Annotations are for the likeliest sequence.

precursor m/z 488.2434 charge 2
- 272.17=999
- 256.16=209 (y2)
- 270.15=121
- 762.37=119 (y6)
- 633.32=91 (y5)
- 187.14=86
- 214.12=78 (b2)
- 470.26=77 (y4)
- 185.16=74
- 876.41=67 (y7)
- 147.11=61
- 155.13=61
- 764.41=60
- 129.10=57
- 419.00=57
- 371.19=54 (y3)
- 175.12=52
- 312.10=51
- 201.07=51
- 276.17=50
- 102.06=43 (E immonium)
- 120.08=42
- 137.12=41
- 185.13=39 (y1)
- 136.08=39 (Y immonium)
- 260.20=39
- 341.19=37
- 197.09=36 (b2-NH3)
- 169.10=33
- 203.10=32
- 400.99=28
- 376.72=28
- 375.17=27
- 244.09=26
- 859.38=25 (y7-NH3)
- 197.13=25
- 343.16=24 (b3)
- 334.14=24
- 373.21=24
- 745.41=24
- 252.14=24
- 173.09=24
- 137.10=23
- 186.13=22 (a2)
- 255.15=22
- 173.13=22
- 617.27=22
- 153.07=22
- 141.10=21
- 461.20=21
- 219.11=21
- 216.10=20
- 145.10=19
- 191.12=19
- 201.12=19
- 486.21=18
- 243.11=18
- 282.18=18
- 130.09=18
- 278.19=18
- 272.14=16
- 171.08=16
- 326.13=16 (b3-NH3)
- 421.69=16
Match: VNEYVDAR(+10)
Confidence: very high
Close rivals: -
Modifications: a heavy SILAC label on R8
Precursor mass error: +2.6 ppm
Intensity explained: 26%
Bonds covered: 7 of 7
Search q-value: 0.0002
Organism: Homo sapiens
Order not fixed by the main ion series: none

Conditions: In terms of species, the sample is from Homo sapiens. Cleavage enzyme: trypsin. The peptide ions were fragmented by HCD; the mass spectrometer was Q Exactive Plus.